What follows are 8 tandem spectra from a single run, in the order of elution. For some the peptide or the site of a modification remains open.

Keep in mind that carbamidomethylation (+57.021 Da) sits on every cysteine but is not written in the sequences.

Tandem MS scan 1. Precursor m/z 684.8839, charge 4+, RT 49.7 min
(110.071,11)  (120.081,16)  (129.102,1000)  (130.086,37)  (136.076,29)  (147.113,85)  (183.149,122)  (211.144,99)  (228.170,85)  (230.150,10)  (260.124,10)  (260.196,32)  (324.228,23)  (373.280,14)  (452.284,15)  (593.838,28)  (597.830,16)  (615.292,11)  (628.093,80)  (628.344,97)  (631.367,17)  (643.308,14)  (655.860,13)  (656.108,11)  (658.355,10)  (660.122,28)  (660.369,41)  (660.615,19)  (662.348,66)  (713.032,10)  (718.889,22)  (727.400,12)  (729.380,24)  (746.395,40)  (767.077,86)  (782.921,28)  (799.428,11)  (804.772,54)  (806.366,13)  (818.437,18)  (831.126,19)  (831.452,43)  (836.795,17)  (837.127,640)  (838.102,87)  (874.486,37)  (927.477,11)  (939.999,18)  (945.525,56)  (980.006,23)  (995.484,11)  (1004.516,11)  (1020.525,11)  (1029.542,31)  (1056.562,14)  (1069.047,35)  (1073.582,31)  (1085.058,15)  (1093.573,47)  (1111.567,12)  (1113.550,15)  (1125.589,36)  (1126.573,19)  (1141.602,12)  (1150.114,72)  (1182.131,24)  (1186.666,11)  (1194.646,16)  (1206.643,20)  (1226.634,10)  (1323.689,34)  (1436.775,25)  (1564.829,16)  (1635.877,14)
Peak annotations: 129.102 y1-H2O | 130.086 y1-NH3 | 147.113 y1 | 211.144 b2-NH3 | 228.170 b2 | 260.196 y2 | 324.228 int(PLL) | 373.280 y3 | 452.284 int(PLLQ) | 593.838 y10++ | 628.093 y21++++ | 628.344 y21++++ isotope | 631.367 y5 | 658.355 y11++ | 729.380 y18+++ | 746.395 y6 | 767.077 y19+++ | 804.772 y20+++ | 837.127 y21+++ | 874.486 y7 | 945.525 y8 | 980.006 y16++ | 1020.525 y17-H2O++ | 1029.542 y17++ | 1056.562 y9-NH3 | 1073.582 y9 | 1085.058 y18-NH3++ | 1093.573 y18++ | 1141.602 y19-NH3++ | 1150.114 y19++ | 1186.666 y10 | 1206.643 y20++
Peptide call: VKPLLQVTRQEEELQAKDEELLK [99%]
Precursor mass error: -0.2 ppm

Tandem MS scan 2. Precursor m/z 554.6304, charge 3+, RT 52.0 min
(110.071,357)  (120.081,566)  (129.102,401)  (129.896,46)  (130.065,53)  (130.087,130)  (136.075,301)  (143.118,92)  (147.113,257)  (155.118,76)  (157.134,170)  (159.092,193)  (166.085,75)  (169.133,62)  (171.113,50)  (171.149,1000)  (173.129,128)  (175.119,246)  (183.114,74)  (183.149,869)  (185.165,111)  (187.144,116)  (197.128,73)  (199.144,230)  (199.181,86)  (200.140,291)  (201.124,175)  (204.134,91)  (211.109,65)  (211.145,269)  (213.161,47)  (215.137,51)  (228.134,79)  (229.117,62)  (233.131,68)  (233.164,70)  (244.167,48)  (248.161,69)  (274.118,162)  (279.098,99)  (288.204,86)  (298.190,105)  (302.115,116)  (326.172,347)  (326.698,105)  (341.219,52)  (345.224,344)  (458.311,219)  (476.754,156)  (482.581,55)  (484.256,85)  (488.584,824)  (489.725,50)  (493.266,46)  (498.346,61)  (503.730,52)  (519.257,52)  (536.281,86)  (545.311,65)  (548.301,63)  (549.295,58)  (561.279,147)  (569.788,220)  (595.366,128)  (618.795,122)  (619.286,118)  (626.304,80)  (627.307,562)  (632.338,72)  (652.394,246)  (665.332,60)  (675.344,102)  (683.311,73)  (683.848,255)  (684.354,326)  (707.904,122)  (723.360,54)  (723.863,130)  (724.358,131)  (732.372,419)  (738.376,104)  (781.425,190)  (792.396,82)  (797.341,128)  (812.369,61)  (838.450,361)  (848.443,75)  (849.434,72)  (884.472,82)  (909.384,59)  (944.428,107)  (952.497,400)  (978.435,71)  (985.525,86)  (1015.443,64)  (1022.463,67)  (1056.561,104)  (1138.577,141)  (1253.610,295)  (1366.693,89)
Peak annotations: 110.071 H immonium | 143.118 int(IG-CO) | 159.092 W immonium | 169.133 int(VP-CO) | 171.113 int(IG) | 171.149 a2 | 175.119 y1 | 183.149 int(PL-CO) | 197.128 int(VP) | 199.144 b2 | 201.124 int(LD-CO) | 211.145 int(PL) | 229.117 int(LD) | 274.118 int(DW-CO) | 288.204 y2 | 298.190 y5++ | 302.115 int(DW) | 326.172 int(PLD) | 326.698 y6++ | 345.224 y3 | 458.311 y4 | 476.754 y9++ | 488.584 y13+++ | 561.279 y10-NH3++ | 569.788 y10++ | 595.366 y5 | 618.795 y11-NH3++ | 627.307 y11++ | 652.394 y6 | 675.344 y12-NH3++ | 683.848 y12++ | 684.354 y12++ isotope | 723.360 y13-H2O++ | 723.863 y13-NH3++ | 724.358 y13-NH3++ isotope | 732.372 y13++ | 781.425 y7 | 838.450 y8 | 952.497 y9 | 1138.577 y10 | 1253.610 y11 | 1366.693 y12
Peptide call: VVPLDWNGEGHIGLR [99%]
Precursor mass error: +0.5 ppm; From protein: Contactin associated protein-like 2 (Cntnap2, E9QNF7)

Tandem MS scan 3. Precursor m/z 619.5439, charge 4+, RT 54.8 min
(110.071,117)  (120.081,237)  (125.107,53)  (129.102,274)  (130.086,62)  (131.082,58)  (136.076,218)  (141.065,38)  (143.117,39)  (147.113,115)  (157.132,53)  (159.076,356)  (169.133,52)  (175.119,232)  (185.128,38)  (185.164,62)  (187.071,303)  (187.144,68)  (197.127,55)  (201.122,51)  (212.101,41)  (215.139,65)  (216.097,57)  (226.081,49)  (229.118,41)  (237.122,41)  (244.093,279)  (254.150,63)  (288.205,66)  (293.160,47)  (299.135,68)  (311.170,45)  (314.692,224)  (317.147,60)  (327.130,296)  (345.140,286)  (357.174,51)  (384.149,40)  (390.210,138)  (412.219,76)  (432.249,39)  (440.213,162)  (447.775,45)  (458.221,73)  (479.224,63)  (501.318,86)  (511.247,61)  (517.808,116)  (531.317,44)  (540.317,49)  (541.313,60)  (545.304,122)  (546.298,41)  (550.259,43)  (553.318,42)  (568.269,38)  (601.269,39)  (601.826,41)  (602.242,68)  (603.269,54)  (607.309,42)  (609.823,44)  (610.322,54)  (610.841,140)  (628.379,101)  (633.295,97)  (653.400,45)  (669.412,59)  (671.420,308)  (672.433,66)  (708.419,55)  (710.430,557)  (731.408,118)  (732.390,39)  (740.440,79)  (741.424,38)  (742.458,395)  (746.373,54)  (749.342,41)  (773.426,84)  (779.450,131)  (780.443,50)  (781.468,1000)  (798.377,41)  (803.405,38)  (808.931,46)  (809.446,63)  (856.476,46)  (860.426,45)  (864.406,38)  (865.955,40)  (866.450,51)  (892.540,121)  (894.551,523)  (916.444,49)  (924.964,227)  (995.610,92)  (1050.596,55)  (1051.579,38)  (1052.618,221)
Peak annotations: 110.071 H immonium | 136.076 Y immonium | 175.119 y1 | 216.097 a2 | 226.081 b2-H2O | 244.093 b2 | 357.174 b3 | 440.213 b4-H2O | 458.221 b4 | 545.304 y4 | 603.269 b5-H2O | 731.408 y6 | 749.342 b6 | 798.377 y13++
Peptide call: NELTYQMEQDHNLQSVLQER [90%]
Precursor mass error: -1.3 ppm; From protein: ATP-dependent RNA helicase A (Dhx9, O70133)

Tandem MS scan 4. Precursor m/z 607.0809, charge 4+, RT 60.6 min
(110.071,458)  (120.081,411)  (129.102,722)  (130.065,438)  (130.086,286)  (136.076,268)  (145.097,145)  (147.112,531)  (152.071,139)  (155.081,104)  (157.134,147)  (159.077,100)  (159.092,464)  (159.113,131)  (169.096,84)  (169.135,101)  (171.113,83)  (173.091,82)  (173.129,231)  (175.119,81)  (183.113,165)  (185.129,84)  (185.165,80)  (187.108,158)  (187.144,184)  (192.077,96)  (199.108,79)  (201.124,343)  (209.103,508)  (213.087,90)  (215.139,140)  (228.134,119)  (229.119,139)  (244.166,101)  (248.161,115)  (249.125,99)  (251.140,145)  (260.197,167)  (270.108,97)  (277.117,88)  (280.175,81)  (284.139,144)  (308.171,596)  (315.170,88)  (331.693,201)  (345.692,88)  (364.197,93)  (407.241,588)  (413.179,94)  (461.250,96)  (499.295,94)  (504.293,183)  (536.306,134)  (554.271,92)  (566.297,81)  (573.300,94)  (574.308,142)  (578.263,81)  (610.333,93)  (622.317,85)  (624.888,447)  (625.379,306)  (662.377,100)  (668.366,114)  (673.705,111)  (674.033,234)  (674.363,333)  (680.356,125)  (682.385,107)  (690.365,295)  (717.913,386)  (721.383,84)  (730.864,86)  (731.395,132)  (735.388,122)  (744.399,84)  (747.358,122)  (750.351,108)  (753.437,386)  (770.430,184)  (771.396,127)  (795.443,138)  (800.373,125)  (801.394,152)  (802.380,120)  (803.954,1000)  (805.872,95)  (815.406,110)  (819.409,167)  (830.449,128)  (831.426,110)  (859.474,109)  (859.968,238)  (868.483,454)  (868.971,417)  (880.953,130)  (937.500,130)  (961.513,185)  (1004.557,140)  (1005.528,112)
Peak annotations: 110.071 H immonium | 129.102 y1-H2O | 130.086 y1-NH3 | 145.097 int(TA-CO) | 147.112 y1 | 155.081 int(TA-H2O) | 159.092 W immonium | 173.091 int(TA) | 209.103 b2 | 228.134 int(QV) | 244.166 y4++ | 260.197 y2 | 280.175 a3 | 284.139 int(PW) | 308.171 b3 | 345.692 b6++ | 407.241 b4 | 413.179 int(PWE) | 504.293 b5 | 536.306 y14+++ | 624.888 y10++ | 662.377 a6 | 673.705 y17+++ | 682.385 y11++ | 690.365 b6 | 717.913 y12++ | 753.437 y13++ | 795.443 y14-NH3++ | 801.394 b7-H2O | 803.954 y14++ | 819.409 b7 | 859.474 y15-H2O++ | 859.968 y15-NH3++ | 868.483 y15++ | 961.513 y16++
Peptide call: AHVVPWETAADVRQHLQQVLK [99%]
Precursor mass error: -3.3 ppm; From protein: Phosphoethanolamine/phosphocholine phosphatase (Phospho1, Q8R2H9)

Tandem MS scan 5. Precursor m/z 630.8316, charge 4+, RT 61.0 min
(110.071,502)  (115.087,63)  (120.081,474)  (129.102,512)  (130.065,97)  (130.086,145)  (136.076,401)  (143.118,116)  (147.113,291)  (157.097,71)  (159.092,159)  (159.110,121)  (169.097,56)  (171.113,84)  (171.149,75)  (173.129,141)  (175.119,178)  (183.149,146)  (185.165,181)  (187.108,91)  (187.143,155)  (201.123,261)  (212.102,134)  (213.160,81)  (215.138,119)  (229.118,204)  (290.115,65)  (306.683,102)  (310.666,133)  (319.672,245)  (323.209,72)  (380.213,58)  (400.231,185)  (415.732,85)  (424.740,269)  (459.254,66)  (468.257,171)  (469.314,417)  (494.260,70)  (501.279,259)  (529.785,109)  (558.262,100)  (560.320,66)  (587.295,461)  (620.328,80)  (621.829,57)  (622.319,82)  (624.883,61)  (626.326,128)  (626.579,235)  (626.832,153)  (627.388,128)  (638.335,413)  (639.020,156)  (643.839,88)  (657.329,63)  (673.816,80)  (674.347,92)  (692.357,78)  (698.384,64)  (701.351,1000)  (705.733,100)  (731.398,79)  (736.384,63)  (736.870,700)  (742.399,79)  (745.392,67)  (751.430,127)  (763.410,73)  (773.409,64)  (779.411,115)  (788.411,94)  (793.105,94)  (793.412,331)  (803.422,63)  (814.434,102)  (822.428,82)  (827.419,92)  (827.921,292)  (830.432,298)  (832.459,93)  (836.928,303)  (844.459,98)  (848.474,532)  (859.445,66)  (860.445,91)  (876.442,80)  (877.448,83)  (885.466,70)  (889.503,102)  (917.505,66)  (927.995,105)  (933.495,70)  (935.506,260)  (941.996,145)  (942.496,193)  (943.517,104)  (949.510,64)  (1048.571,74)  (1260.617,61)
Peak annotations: 110.071 H immonium | 120.081 F immonium | 143.118 int(GI-CO) | 171.113 int(GI) | 173.129 int(LS-CO) | 175.119 y1 | 201.123 int(LS) | 229.118 int(DL) | 306.683 b5++ | 310.666 y5-H2O++ | 319.672 y5++ | 380.213 b6++ | 400.231 y3 | 415.732 y7-H2O++ | 424.740 y7++ | 459.254 y8-H2O++ | 468.257 y8++ | 494.260 b8++ | 501.279 y4 | 529.785 b9++ | 560.320 y10++ | 587.295 b10++ | 620.328 y5-H2O | 626.326 parent-H2O++++ | 626.579 parent-NH3++++ | 626.832 parent-NH3++++ isotope | 638.335 y5 | 643.839 b11++ | 701.351 b12++ | 736.870 b13++ | 742.399 b6-NH3 | 751.430 y6 | 793.412 b14++ | 827.921 b15-H2O++ | 836.928 b15++ | 848.474 y7 | 876.442 b16-H2O++ | 917.505 y8-H2O | 935.506 y8 | 941.996 b17++ | 942.496 b17++ isotope
Peptide call: RRGIEFPMADLDALSPIHTPQR [99%]
Precursor mass error: -3.7 ppm; From protein: TOM1-like protein 2 (Tom1l2, Q5SRX1)

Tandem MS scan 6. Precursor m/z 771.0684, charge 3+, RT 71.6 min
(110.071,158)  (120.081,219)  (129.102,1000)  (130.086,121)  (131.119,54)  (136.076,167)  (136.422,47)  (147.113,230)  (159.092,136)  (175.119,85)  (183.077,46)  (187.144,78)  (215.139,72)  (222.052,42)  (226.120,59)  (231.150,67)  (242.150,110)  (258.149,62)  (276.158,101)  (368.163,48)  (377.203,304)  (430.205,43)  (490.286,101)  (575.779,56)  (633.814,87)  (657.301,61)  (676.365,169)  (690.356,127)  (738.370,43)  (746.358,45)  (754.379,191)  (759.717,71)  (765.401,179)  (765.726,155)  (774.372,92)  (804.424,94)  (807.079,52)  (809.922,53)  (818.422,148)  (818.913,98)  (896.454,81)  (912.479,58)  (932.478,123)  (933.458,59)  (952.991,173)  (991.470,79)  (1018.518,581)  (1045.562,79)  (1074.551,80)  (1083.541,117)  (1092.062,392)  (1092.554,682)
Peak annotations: 120.081 F immonium | 129.102 y1-H2O | 130.086 y1-NH3 | 147.113 y1 | 159.092 W immonium | 187.144 int(IT-CO) | 215.139 int(IT) | 242.150 int(LQ) | 258.149 y2-H2O | 276.158 y2 | 377.203 y3 | 490.286 y4 | 633.814 b10++ | 676.365 y5 | 690.356 b11++ | 754.379 b12++ | 765.401 parent-NH3+++ | 804.424 y6 | 809.922 b13-NH3++ | 818.422 b13++ | 896.454 y14++ | 932.478 y7 | 952.991 y15++ | 1018.518 b16++ | 1045.562 y8 | 1074.551 b17-NH3++ | 1083.541 y17-NH3++ | 1092.062 y17++
Peptide call: KFMLFREANELQQWITEK [99%]
Precursor mass error: +0.1 ppm; From protein: Spectrin alpha chain, non-erythrocytic 1 (Sptan1, P16546)

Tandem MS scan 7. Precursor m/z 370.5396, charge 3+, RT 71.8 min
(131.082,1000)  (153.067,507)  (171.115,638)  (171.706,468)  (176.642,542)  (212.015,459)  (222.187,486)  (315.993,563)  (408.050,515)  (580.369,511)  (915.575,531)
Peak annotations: 131.082 y2++
Peptide call: FLTLNIM(ox)NK [40%] / FLTINIM(ox)NK [20%]
The sequence fits with Ile and with Leu.

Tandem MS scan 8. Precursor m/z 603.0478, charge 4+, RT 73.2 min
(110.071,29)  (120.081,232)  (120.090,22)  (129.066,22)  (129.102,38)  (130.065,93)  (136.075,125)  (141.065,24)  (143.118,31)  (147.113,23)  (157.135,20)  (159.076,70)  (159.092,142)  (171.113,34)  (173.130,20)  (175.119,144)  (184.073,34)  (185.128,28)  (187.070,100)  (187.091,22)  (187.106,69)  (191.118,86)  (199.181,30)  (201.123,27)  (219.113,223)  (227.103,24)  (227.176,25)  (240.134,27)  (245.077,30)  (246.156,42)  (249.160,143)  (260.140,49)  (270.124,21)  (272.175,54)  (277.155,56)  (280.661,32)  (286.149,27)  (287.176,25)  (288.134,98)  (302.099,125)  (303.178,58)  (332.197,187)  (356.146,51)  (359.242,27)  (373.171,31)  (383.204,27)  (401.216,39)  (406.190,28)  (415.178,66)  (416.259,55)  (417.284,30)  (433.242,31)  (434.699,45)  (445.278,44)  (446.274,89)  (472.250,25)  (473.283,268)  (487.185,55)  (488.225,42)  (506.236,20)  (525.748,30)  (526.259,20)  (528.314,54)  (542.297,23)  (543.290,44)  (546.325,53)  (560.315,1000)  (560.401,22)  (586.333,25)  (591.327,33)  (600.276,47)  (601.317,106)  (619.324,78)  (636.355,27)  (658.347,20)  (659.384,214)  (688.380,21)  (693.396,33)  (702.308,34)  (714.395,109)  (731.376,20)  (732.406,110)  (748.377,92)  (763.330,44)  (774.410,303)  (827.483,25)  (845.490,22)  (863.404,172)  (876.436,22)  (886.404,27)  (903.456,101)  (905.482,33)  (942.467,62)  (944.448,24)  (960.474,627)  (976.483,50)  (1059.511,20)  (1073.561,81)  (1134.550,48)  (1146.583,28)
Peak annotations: 136.075 Y immonium | 175.119 y1 | 246.156 y2 | 249.160 a2 | 277.155 b2 | 280.661 y5++ | 356.146 int(PEE) | 359.242 y3 | 446.274 y4 | 487.185 int(PEEM) | 543.290 y5-NH3 | 560.315 y5 | 748.377 y7 | 763.330 b6 | 863.404 y8 | 976.483 y9 | 1134.550 y11
Peptide call: IYPEEMIQTGISAIDGMNSIAR [99%]
Precursor mass error: -3.9 ppm

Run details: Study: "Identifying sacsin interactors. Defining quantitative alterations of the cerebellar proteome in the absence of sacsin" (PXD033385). Species listed for the study: Homo sapiens and Mus musculus. Sample conditions: strain: C57BL/6; material: cerebellum; genotype: Sacs knockout; extract: whole tissue lysate (8 M urea); method: Orbitrap Exploris 480. Digested with trypsin. Fragmented using HCD.